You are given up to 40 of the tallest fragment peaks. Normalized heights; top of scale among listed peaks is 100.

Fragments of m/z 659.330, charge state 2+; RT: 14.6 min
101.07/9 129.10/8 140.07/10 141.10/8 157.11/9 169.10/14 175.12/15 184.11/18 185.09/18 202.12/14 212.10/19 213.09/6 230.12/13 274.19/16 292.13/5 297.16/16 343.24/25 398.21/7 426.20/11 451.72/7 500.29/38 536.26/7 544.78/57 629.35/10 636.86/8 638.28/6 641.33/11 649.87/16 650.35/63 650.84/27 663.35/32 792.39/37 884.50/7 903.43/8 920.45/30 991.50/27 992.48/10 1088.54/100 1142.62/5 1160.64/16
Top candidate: QTPAQEYPEVR, very strong
Elemental formula: C57H88N16O20
Cleavages seen: 8 of 10
Observed mass: 1316.645 Da
Peak identities:
175.12 → y1 +R
274.19 → y2 +V
500.29 → y4 +PE
663.35 → y5 +Y
792.39 → y6 +E
920.45 → y7 +Q
991.50 → y8 +A
1088.54 → y9 +P
544.78 → y9++
230.12 → b2 +QT
398.21 → b4 +PA
157.11 → y1-H2O
903.43 → y7-NH3
451.72 → y7-H2O++
536.26 → y9-NH3++
212.10 → b2-H2O
213.09 → b2-NH3
638.28 → b6-NH3
101.07 → a1
202.12 → a2
141.10 → internal PA-CO
169.10 → internal PA
297.16 → internal PAQ
426.20 → internal PAQE

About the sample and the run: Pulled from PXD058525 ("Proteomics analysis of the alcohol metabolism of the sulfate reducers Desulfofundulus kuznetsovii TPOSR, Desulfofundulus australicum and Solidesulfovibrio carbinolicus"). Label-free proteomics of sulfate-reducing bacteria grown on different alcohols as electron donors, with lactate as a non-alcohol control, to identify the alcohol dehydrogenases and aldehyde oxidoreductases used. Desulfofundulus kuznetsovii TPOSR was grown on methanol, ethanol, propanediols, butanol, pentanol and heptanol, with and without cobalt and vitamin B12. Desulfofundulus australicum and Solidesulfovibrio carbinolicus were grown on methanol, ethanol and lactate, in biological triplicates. The sample: material: cells; genotype: wild type; treatment: electron donor: ethanol; dose: 20 mM; medium: sulfate basal medium with cobalt and vitamin B12; time: mid-exponential phase. Protein digestion was performed with trypsin. Which instrument and fragmentation? Orbitrap Exploris 480 and HCD.